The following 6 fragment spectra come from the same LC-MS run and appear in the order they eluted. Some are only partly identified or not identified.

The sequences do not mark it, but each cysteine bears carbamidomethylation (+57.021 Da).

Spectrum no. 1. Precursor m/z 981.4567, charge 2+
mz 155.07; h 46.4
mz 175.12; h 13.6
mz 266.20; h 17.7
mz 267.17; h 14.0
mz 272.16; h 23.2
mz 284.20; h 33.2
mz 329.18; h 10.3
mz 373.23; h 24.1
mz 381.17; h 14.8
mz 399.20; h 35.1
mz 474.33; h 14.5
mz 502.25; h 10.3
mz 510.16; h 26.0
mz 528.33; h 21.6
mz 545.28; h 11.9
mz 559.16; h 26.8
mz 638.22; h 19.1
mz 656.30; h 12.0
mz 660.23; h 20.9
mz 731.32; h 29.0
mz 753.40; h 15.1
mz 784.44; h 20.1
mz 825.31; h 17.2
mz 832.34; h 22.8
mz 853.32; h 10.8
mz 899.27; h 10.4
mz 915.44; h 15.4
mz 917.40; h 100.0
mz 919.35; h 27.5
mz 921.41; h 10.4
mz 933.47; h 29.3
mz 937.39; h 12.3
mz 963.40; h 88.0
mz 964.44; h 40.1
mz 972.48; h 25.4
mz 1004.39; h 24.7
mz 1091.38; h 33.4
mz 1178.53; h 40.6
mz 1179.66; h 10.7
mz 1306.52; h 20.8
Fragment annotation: 175.12: y1; 266.20: b2-H2O; 272.16: y2; 284.20: b2; 373.23: y3; 381.17: b3-H2O; 399.20: b3; 502.25: y4; 510.16: b4-H2O; 528.33: b4; 559.16: y5; 638.22: b5-H2O; 656.30: b5; 660.23: y6; 731.32: y7; 784.44: b6; 832.34: y8; 853.32: b7-H2O; 915.44: y9-H2O; 933.47: y9; 972.48: parent-H2O²⁺; 1004.39: y10; 1091.38: y11; 1178.53: y12; 1179.66: y12 13C; 1306.52: y13
Leading candidate: (+26)-EKDEQQSSATTATGETPR
Confidence: medium, 80%
Close rivals: -
Measured neutral mass: 1960.899 Da

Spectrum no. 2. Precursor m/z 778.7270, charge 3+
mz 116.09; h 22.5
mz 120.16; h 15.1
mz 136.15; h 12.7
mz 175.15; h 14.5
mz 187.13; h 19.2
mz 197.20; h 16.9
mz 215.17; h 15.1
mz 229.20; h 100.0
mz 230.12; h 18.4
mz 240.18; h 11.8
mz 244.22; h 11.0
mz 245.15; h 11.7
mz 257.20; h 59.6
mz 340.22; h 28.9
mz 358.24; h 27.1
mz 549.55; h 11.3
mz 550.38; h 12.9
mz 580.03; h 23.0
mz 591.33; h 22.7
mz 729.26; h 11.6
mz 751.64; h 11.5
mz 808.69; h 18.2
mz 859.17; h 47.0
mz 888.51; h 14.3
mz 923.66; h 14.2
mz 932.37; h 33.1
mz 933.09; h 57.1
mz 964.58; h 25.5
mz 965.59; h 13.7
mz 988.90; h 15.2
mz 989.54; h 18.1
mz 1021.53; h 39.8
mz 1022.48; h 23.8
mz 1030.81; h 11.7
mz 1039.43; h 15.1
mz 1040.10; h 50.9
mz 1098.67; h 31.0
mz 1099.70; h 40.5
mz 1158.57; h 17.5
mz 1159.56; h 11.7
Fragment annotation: 120.16: imm F; 136.15: imm Y; 175.15: y1; 229.20: a2; 257.20: b2; 340.22: b3-H2O; 358.24: b3; 580.03: y10²⁺ or b10-H2O²⁺; 591.33: y5; 751.64: y13²⁺; 808.69: y14²⁺; 859.17: y15²⁺; 923.66: y16-H2O²⁺; 932.37: y16²⁺; 964.58: y8; 965.59: y8 13C; 988.90: y17²⁺; 1021.53: y9; 1022.48: y9 13C; 1039.43: y18²⁺; 1158.57: y10 or b10-H2O
Leading candidate: IE(me)TLFTNDLDHGPYISETVR
Confidence: fairly high, 90%
Close rivals: -
Calculated mass: 2333.1539 Da
Measured neutral mass: 2333.159 Da

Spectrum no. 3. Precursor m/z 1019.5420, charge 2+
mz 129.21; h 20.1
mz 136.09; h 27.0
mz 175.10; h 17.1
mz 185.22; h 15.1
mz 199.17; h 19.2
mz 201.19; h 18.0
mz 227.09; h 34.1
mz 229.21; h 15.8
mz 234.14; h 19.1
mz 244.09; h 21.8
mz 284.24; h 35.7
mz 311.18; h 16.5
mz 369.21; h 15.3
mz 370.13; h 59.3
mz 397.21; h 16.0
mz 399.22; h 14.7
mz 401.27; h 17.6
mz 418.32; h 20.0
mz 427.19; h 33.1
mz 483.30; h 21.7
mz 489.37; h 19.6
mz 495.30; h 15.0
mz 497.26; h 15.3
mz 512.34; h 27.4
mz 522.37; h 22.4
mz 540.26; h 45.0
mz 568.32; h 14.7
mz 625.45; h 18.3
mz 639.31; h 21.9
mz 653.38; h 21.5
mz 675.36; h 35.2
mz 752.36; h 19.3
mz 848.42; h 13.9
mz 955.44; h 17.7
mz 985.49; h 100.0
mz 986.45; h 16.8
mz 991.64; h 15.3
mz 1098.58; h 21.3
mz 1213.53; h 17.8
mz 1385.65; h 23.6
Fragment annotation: 234.14: y2; 369.21: a4; 397.21: b4; 401.27: y4-NH3; 418.32: y4; 489.37: y5; 512.34: a5; 522.37: b5-H2O; 540.26: b5; 625.45: a6; 653.38: b6; 675.36: y7; 985.49: y10; 986.45: y10 13C; 1098.58: y11; 1213.53: y12; 1385.65: y14
Leading candidate: LGPEE(me)ITADIPNVGEAALSK
Confidence: medium, 80%
Close rivals: LGPE(me)EITADIPNVGEAALSK - very low, 10%
Measured neutral mass: 2037.069 Da

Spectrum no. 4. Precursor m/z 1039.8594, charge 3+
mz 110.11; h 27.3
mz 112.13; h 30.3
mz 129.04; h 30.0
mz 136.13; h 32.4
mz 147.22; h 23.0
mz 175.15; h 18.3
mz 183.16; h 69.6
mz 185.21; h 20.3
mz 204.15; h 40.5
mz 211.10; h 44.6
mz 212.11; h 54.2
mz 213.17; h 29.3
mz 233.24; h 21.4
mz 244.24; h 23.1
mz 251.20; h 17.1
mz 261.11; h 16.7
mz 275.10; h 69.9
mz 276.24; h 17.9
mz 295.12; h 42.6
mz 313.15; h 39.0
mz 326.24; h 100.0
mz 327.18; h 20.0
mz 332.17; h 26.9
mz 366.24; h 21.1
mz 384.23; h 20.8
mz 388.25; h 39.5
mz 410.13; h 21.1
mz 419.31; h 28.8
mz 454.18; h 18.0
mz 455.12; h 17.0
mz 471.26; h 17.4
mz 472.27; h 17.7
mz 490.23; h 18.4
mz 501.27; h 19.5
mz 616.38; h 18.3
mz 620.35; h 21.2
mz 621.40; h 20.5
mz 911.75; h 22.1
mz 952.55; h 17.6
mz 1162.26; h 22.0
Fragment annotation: 110.11: imm H; 112.13: a1; 129.04: y1-H2O; 136.13: imm Y; 147.22: y1; 183.16: a2; 204.15: y2; 211.10: b2; 212.11: b4²⁺; 251.20: y5²⁺; 275.10: y3; 326.24: b3; 366.24: y7²⁺; 388.25: y4; 501.27: y5; 616.38: y6; 620.35: b6-H2O; 952.55: y17²⁺
Leading candidate: (+26)-LADPNTASPYASYLQYGHIANIDDIIAGK
Confidence: low, 40%
Close rivals: -
Measured neutral mass: 3116.556 Da

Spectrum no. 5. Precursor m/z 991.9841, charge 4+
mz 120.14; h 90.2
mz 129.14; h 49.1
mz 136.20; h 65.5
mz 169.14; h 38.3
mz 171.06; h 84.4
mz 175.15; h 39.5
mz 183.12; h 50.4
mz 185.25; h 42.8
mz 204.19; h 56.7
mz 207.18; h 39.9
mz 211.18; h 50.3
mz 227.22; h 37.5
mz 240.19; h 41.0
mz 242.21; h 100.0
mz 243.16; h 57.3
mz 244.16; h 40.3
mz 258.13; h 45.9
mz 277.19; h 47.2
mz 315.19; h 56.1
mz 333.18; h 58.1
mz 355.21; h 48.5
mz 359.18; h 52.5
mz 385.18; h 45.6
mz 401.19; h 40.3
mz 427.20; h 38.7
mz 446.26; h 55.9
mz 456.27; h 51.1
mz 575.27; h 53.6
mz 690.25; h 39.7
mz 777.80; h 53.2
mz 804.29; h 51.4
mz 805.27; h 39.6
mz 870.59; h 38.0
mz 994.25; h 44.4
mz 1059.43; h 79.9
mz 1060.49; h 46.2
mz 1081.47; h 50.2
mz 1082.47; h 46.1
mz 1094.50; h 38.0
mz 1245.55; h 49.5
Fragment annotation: 120.14: imm F; 136.20: imm Y; 171.06: b2; 204.19: y2; 258.13: b3; 333.18: y3; 446.26: y4; 575.27: y5; 690.25: y6 or b7; 804.29: y7; 1081.47: y10
Leading candidate: IGSFE(me)AALLAYVDRDHAPLMQEINQSGGYNDEIEGK
Confidence: very low, 15%
Close rivals: IGSFEAALLAYVDRDHAPLMQE(me)INQSGGYNDEIEGK - very low, 15%
Measured neutral mass: 3963.907 Da

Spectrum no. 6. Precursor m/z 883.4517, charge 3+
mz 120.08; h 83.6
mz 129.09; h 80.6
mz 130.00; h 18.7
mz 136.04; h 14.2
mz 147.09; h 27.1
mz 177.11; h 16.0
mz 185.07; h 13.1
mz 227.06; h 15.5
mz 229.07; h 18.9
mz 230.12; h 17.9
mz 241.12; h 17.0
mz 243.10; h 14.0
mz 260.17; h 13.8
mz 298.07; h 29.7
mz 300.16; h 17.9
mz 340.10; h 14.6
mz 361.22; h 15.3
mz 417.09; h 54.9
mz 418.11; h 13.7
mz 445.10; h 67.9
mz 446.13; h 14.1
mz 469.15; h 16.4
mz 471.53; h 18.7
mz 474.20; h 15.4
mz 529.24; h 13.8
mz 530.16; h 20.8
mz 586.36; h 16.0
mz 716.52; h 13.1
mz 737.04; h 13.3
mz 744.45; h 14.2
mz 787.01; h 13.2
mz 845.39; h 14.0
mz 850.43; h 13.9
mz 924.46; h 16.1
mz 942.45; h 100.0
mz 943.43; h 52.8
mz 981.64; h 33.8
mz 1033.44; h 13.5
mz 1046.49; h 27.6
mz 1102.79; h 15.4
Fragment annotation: 120.08: imm F; 129.09: y1-H2O; 147.09: y1; 241.12: b2; 243.10: y2-NH3; 260.17: y2; 298.07: b3; 361.22: y3; 445.10: b4; 446.13: b4 13C; 474.20: y4; 586.36: y10²⁺ or y5-NH3; 716.52: y6; 737.04: y13²⁺; 845.39: y7; 850.43: y15²⁺; 924.46: y16²⁺ or y8-H2O; 942.45: y8; 943.43: y8 13C; 981.64: y17²⁺; 1046.49: y18²⁺; 1102.79: y19²⁺
Leading candidate: E(-h2o)EGFIEDFKVEGDTKPELELTLK
Confidence: low, 40%
Close rivals: EE(-h2o)GFIEDFKVEGDTKPELELTLK - very low, 25%; EEGFIED(-h2o)FKVEGDTKPELELTLK - very low, 10%; EEGFIE(-h2o)DFKVEGDTKPELELTLK - very low, 10%
Measured neutral mass: 2647.333 Da

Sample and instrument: Sample source (organism): Salmonella phage SPN3US. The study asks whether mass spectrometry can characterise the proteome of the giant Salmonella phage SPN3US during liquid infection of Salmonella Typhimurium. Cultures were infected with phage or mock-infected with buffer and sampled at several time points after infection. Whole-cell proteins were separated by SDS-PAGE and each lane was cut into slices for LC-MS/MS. The sample: material: cells; medium: M9CA medium with glucose. Proteins were cut into peptides with trypsin. The instrument was Orbitrap Fusion Lumos. Expect fragment mass errors of up to 0.5 m/z.